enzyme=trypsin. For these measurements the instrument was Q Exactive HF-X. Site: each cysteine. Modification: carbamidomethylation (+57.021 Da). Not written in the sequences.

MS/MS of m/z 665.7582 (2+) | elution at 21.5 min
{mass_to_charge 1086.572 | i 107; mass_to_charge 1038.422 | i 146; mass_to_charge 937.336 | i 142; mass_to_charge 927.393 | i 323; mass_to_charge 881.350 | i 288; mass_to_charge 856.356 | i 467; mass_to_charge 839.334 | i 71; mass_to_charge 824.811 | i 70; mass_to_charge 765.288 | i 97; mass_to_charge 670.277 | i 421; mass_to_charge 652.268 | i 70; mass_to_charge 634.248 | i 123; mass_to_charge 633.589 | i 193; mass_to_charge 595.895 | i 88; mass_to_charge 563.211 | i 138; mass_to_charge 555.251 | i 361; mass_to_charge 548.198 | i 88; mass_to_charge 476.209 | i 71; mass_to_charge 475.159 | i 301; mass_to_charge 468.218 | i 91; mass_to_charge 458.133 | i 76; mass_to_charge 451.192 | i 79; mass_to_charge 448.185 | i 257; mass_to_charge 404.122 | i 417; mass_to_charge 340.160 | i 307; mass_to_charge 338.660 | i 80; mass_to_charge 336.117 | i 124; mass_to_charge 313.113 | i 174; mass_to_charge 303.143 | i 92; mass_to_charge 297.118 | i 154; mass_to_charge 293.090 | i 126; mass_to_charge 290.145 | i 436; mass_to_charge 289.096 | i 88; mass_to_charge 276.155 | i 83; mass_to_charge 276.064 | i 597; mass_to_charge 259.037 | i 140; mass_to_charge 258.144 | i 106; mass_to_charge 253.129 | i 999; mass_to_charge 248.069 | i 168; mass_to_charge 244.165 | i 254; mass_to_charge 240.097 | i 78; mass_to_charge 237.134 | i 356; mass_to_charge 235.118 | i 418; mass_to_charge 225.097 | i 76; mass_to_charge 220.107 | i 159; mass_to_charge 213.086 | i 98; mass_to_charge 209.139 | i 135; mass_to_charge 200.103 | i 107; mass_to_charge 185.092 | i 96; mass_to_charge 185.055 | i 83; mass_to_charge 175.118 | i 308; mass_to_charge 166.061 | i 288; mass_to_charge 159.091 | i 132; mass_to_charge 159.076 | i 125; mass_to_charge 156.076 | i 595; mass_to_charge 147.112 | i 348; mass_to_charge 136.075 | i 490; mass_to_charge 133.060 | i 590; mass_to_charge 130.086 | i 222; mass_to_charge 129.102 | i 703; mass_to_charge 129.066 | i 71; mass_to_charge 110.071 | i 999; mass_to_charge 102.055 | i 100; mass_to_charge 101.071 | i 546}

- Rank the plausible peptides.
  DCQAWDSQSPH (prob. 99%)

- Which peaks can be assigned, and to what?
  156.076: y(1); 253.129: y(2); 340.160: y(3); 468.218: y(4); 555.251: y(5); 670.277: y(6); 856.356: y(7); 927.393: y(8); 276.064: b(2); 404.122: b(3); 475.159: b(4); 235.118: y(2)-H2O; 451.192: y(4)-NH3; 652.268: y(6)-H2O; 839.334: y(7)-NH3; 1038.422: y(9)-NH3; 458.133: b(4)-NH3; 248.069: a(2); 185.092: int(SP); 200.103: int(QA); 289.096: int(CQ); 101.071: imm. Q; 110.071: imm. H; 159.091: imm. W

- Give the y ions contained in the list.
  y1, y2, y3, y4, y5, y6, y7 and y8.